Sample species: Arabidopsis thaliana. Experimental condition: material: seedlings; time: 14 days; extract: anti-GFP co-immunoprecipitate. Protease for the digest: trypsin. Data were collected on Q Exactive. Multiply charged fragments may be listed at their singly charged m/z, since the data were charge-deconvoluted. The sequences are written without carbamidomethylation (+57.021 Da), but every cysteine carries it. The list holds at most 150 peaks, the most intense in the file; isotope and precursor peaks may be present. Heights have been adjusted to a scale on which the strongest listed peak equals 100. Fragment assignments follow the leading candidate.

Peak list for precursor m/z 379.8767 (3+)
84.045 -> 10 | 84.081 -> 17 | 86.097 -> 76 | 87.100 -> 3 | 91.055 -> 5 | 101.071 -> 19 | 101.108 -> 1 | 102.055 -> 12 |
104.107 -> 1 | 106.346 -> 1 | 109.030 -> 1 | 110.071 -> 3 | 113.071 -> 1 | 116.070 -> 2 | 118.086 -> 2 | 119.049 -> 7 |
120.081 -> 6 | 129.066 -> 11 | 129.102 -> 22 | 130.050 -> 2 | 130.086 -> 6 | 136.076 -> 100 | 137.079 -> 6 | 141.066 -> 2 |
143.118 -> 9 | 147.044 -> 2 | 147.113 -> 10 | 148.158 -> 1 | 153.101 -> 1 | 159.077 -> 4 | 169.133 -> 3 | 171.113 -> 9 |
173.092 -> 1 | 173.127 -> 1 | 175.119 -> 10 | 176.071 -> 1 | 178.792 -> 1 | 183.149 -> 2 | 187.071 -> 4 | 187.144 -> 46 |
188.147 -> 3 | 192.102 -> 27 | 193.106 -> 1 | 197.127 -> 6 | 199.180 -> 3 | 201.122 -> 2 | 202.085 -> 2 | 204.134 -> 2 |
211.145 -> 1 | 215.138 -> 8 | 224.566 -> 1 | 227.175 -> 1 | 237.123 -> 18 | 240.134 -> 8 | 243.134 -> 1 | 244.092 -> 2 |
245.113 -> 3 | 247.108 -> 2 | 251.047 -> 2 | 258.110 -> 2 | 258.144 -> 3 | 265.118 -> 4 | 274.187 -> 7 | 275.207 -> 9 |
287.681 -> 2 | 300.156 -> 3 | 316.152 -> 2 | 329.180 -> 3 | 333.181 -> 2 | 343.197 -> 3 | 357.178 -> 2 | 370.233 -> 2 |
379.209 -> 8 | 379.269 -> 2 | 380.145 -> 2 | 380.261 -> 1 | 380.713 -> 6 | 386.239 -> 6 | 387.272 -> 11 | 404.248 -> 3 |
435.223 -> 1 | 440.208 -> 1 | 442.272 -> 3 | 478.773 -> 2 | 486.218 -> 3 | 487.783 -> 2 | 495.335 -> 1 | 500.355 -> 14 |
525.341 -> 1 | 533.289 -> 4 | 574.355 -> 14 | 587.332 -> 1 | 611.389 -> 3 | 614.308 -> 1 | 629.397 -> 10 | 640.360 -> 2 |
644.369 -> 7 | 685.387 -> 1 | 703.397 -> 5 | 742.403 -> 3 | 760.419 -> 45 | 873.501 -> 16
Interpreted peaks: 147.113 = y_1 +K, 275.207 = y_2 +K, 404.248 = y_3 +E, 574.355 = y_5 +GL, 287.681 = y_5^2+, 703.397 = y_6 +E, 760.419 = y_7 +G, 873.501 = y_8 +L, 487.783 = y_9^2+ +T, 265.118 = b_2 +YT, 435.223 = b_4 +LG, 129.102 = y_1-H2O, 130.086 = y_1-NH3, 386.239 = y_3-H2O, 685.387 = y_6-H2O, 343.197 = y_6-H2O^2+, 742.403 = y_7-H2O, 478.773 = y_9-H2O^2+, 247.108 = b_2-H2O, 237.123 = a_2, 143.118 = int LG-CO, 159.077 = int GE-CO, 171.113 = int LG, 187.071 = int GE, 187.144 = int TL-CO, 197.127 = int TL-H2O, 215.138 = int TL, 240.134 = int EK-H2O, 243.134 = int LE, 244.092 = int GEG, 258.144 = int EK, 300.156 = int LGE, 357.178 = int LGEG, 84.045 = immonium E-H2O, 84.081 = immonium K-NH3, 86.097 = immonium L/I, 101.108 = immonium K, 102.055 = immonium E, 136.076 = immonium Y, 87.100 = immonium L/I iso1, 137.079 = immonium Y iso1, 188.147 = int TL-CO iso1
Proposed peptides:
* YTLGEGLEKK (confidence 99%)
Modified residues: none
Elemental formula: C51H84N12O17
Mass error: +0.5 ppm
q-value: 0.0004